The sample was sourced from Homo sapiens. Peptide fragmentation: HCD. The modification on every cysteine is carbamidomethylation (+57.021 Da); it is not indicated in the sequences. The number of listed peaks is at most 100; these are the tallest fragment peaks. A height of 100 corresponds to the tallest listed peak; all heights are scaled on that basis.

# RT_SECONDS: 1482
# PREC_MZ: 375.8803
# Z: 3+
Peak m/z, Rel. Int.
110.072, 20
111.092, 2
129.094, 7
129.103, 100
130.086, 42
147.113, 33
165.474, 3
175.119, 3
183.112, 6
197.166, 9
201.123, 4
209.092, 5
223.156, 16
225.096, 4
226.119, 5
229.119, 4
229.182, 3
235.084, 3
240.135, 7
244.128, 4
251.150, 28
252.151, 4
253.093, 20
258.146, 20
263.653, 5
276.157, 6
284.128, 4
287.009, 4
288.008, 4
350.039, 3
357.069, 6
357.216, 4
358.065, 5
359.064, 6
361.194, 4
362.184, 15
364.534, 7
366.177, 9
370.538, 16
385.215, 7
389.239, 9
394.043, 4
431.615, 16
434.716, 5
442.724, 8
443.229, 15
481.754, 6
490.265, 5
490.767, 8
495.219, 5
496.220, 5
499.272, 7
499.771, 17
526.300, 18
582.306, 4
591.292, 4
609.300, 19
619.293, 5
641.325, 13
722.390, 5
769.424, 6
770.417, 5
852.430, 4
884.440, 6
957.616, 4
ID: KLDKDHLEK (99%)
Mods: none
Elemental formula: C49H84N14O16
Calculated monoisotopic mass: 1124.6190 Da
Mass error: +0.1 ppm
Matched intensity: 50%
Bonds covered: 8 of 8
Species: Homo sapiens
Observed mass: 1124.619 Da
Order taken from the database: none
Peak assignments:
| m/z | ion |
|---|---|
| 110.072 | imm. H |
| 129.103 | y1-H2O |
| 130.086 | y1-NH3 |
| 147.113 | y1 |
| 258.146 | y2-H2O |
| 263.653 | y4^2+ |
| 276.157 | y2 |
| 357.216 | b3 |
| 366.177 | int(DHL) |
| 385.215 | y6^2+ |
| 389.239 | y3 |
| 442.724 | y7^2+ |
| 481.754 | b8-NH3^2+ |
| 490.265 | b8^2+ |
| 495.219 | int(DHLE) |
| 499.272 | y8^2+ |
| 526.300 | y4 |
| 641.325 | y5 |
| 769.424 | y6 |
| 884.440 | y7 |